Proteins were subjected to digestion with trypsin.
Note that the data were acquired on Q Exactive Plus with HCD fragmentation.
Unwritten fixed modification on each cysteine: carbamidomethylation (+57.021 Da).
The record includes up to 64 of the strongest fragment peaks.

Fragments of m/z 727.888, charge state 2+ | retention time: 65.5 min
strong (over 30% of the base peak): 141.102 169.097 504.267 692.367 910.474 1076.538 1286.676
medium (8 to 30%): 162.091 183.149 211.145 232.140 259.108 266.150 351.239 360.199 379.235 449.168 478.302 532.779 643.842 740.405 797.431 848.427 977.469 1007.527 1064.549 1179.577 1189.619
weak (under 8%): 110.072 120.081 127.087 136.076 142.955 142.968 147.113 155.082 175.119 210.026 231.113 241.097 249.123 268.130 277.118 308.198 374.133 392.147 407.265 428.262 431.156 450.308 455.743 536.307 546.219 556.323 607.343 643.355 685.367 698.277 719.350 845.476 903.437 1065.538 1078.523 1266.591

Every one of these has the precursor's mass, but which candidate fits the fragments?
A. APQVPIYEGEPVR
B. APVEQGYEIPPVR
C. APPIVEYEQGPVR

Candidate C, APPIVEYEQGPVR.

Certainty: secure
Fragment assignments:
| m/z | ion |
|---|---|
| 127.09 | int(GP-CO) |
| 136.08 | immonium Y |
| 141.10 | a2 |
| 155.08 | int(GP) |
| 169.10 | b2 |
| 175.12 | y1 |
| 183.15 | int(PI-CO) |
| 211.15 | int(PI) |
| 266.15 | b3 |
| 308.20 | int(PPI) |
| 351.24 | a4 |
| 379.24 | b4 |
| 407.27 | int(PPIV) |
| 428.26 | y4 |
| 450.31 | a5 |
| 478.30 | b5 |
| 536.31 | int(PPIVE) |
| 556.32 | y5 |
| 607.34 | b6 |
| 643.84 | y11++ |
| 685.37 | y6 |
| 692.37 | y12++ |
| 848.43 | y7 |
| 977.47 | y8 |
| 1076.54 | y9 |
| 1189.62 | y10 |
| 1286.68 | y11 |